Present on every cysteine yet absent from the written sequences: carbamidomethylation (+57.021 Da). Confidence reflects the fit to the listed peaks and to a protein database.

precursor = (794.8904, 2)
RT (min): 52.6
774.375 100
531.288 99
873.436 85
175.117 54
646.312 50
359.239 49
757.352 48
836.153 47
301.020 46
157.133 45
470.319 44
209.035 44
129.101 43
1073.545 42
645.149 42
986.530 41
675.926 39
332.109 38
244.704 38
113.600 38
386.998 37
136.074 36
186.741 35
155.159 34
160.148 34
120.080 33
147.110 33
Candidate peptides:
1. IASEDSLVQDGDAIR (almost certain, 99%)
Mods: none | Precursor mass error: -4.9 ppm | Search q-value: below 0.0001 | Precursor neutral mass: 1587.766 Da | Order not shown by the fragments: I1-D5, G11-D12, A13-I14
Fragment assignments: 175.117 = y1; 359.239 = y3; 531.288 = y5; 646.312 = y6; 774.375 = y7; 873.436 = y8; 986.530 = y9; 1073.545 = y10; 757.352 = y7-NH3; 157.133 = a2; 332.109 = int. SED

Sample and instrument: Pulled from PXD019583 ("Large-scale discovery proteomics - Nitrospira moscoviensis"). Species: Nitrospira moscoviensis. Sample details: run type: fraction series; strain: M-1; genome: NZ_CP011801.1; material: cells; medium: NOB mineral salts medium with nitrite; setting: membrane bioreactor, steady state; extract: soluble protein fraction, high pH reversed-phase fractionated; fraction: high pH fraction 8. Digest: trypsin. Tandem mass spectra were obtained on Q Exactive.